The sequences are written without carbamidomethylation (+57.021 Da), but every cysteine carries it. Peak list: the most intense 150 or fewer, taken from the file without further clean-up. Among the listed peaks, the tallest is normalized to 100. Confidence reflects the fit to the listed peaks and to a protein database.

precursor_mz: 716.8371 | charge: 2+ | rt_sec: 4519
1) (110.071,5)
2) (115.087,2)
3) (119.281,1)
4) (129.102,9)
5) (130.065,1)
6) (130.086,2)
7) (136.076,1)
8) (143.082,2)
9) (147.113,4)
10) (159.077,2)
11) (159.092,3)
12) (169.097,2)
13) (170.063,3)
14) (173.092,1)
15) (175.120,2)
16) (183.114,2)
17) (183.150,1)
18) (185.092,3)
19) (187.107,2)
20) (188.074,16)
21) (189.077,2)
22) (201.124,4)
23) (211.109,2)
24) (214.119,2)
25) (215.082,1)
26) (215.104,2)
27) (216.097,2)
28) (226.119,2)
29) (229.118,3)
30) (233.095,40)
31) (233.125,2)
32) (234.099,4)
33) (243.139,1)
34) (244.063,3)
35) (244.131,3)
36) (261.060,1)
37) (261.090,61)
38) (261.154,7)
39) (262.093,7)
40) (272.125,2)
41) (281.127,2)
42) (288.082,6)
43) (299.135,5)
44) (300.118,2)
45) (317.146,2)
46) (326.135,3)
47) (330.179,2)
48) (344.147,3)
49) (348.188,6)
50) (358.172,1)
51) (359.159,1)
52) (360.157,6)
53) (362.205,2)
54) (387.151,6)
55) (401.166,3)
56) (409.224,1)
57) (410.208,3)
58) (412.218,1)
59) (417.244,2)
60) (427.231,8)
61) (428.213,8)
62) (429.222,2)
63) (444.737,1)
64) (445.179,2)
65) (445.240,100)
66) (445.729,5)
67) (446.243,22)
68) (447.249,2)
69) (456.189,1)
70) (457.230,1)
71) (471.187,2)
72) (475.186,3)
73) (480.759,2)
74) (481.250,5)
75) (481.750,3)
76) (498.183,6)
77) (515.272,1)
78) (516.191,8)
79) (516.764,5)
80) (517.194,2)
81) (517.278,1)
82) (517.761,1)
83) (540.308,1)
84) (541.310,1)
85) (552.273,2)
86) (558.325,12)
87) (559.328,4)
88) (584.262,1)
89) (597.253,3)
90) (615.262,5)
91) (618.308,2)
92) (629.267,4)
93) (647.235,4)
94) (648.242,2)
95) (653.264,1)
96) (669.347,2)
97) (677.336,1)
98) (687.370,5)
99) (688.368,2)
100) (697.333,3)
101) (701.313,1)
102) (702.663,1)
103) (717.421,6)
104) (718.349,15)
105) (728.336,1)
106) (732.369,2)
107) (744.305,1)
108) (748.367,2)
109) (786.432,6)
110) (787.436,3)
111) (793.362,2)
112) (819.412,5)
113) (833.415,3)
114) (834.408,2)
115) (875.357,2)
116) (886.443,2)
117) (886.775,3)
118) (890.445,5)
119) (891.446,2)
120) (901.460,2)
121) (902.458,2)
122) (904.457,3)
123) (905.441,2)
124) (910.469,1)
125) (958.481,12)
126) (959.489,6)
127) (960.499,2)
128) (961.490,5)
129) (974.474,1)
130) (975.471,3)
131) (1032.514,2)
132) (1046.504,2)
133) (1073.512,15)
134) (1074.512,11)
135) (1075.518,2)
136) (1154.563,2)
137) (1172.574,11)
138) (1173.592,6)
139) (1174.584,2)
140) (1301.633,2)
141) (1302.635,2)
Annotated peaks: y1 +K = 147.113 | y2 +N = 261.154 | y3 +S = 348.188 | y4 +P = 445.240 | y5 +I = 558.325 | y6 +E = 687.370 | y7 +V = 786.432 | y8 +D = 901.460 | y9 +G = 958.481 | y10 +D = 1073.512 | y11 +V = 1172.574 | y12 +E = 1301.633 | b2 +ME = 261.090 | b3 +V = 360.157 | b4 +D = 475.186 | b6 +GD = 647.235 | b8 +VE = 875.357 | y1-H2O = 129.102 | y1-NH3 = 130.086 | y2-NH3 = 244.131 | y3-H2O = 330.179 | y4-H2O = 427.231 | y4-NH3 = 428.213 | y5-H2O = 540.308 | y6-H2O = 669.347 | y11-H2O = 1154.563 | a2 = 233.095 | int(PS) = 185.092 | int(VD-CO) = 187.107 | int(EV-CO) = 201.124 | int(EV-H2O) = 211.109 | int(VD) = 215.104 | int(EV) = 229.118 | int(VDG) = 272.125 | int(DGD) = 288.082 | int(PSN) = 299.135 | int(EVD-H2O) = 326.135 | int(EVD) = 344.147 | int(VDGD) = 387.151 | int(EVDG) = 401.166 | int(IPSN) = 412.218 | int(DVEI) = 457.230 | a2+i = 234.099 | b2+i = 262.093 | y4+i = 446.243 | y4+2i = 447.249 | y5+i = 559.328 | b6+i = 648.242 | y6+i = 688.368 | y7+i = 787.436 | y8+i = 902.458 | y9+i = 959.489 | y9+2i = 960.499 | y10+i = 1074.512 | y10+2i = 1075.518 | y12+i = 1302.635
Likeliest peptide: MEVDGDVEIPSNK (0.99)
Theoretical neutral mass: 1431.6552 Da | Share of listed intensity explained: 66% | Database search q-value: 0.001 | Peptide ends: one end was not made by the enzyme | Residues whose order the peaks leave open: none

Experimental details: The biological source of the sample is Mus musculus. The sample: strain: Flp-In T-REx 293; material: cells; genotype: TBLR1 knockout; treatment: bait: wild-type TBLR1-mCherry. The proteins underwent trypsin digestion. Fragmented by HCD.